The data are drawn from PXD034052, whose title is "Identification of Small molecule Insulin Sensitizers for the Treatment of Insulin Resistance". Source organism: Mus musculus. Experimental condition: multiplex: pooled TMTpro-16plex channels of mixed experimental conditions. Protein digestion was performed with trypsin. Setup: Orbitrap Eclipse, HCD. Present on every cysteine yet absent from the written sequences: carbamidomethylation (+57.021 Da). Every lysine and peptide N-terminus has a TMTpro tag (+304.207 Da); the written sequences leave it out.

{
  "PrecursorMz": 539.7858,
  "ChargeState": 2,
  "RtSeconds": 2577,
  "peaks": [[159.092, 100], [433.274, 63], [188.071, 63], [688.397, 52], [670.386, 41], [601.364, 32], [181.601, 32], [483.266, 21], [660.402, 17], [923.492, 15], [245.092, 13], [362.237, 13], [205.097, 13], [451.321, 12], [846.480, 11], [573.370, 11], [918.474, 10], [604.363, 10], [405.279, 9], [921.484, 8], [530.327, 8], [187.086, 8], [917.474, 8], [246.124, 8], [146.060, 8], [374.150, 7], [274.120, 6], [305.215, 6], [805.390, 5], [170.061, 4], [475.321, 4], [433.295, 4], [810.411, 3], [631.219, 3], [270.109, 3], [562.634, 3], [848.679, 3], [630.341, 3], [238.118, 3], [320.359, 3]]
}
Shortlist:
#1 GAPASWW (confidence 99%)
Elemental formula: C46[13C]7H72N10[15N]2O12; Precursor mass error: +0.2 ppm; Explained intensity: 60%; Protein: Acyl-CoA (8-3)-desaturase (Fads1, Q920L1); Position in protein: 209-215; Taxon: Mus musculus; Precursor neutral mass: 1077.557 Da
Fragment matches: y1 at 205.097; b1 at 362.237; b2 at 433.274; b3 at 530.327; b4 at 601.364; b5 at 688.397; y1-H2O at 187.086; b5-H2O at 670.386; a2 at 405.279; a4 at 573.370; a5 at 660.402; internal SW-CO at 246.124; internal SW at 274.120; immonium W at 159.092; tag ion at 305.215